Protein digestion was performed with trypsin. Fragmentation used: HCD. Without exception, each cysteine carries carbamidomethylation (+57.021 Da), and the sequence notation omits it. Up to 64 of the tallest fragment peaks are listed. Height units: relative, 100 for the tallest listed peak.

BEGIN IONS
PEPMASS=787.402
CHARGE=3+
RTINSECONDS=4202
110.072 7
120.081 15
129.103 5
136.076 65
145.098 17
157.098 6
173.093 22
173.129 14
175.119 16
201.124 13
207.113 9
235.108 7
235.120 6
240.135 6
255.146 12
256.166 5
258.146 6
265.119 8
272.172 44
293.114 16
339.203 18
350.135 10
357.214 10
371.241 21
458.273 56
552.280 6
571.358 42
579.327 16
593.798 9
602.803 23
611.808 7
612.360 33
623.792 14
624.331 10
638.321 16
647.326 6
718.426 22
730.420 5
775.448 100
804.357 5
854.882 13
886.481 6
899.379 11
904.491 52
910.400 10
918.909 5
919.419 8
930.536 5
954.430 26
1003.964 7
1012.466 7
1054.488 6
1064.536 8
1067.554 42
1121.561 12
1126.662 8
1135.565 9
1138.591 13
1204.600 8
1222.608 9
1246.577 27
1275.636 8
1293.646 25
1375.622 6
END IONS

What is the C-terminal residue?
R, that is, arginine.

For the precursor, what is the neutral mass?
2359.184 Da, which is the difference m/z − 1.00728 multiplied by 3.

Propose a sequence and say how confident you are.
* TALGVHPETGTGTAYEGFLSVPR 99%

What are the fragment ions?
775.448 y7, 136.076 Y immonium, 458.273 y4, 904.491 y8, 272.172 y2, 1067.554 y9, 571.358 y5, 1293.646 b14, 602.803 b13-H2O++, 173.093 b2, 718.426 y6, 371.241 y3, 145.098 a2, 638.321 b14-H2O++, 293.114 internal-YE, 175.119 y1, 579.327 b6, 120.081 F immonium, 173.129 internal-LS-CO, 1138.591 y10, 201.124 internal-LS, 255.146 y2-NH3, 1121.561 b12, 350.135 internal-YEG, 1222.608 b13, 207.113 internal-AY-CO, 1064.536 b11, 1275.636 b14-H2O, 1204.600 b13-H2O, 265.119 internal-YE-CO, 110.072 H immonium, 235.108 internal-AY, 611.808 b13++, 647.326 b14++, 552.280 b12-H2O++, 886.481 y8-H2O, 235.120 internal-HP, 157.098 internal-GV, 129.103 internal-GV-CO
Probable co-eluting peptide: LPGTEPSLPDGAPPVTVQAATLAR, charge 3, m/z 786.76; its peaks: 730.420 y7, 930.536 y9, 1126.662 y11, 1135.565 b12